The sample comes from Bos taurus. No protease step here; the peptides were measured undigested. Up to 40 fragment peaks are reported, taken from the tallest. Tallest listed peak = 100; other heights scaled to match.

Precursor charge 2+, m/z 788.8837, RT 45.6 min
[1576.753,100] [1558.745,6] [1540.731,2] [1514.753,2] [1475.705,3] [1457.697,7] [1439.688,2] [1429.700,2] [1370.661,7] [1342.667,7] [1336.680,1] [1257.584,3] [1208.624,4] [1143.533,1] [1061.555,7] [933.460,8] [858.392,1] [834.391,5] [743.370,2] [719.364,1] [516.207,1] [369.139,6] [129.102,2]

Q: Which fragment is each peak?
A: 369.139 is b3, 516.207 is b4, 719.364 is y7, 743.370 is b6, 834.391 is y8, 858.392 is b7, 933.460 is y9, 1061.555 is y10, 1143.533 is b9, 1208.624 is y11, 1257.584 is b11, 1336.680 is y12, 1342.667 is a12, 1370.661 is b12, 1429.700 is a13, 1439.688 is b13-18, 1457.697 is b13, 1576.753 is precursor

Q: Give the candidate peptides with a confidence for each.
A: (pyro)-QEQFKVDREGGLST [99%]

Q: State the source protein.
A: Beta-1,4-galactosyltransferase (F6QK68), residues 328 to 341; number of other genes with the same peptide: 1.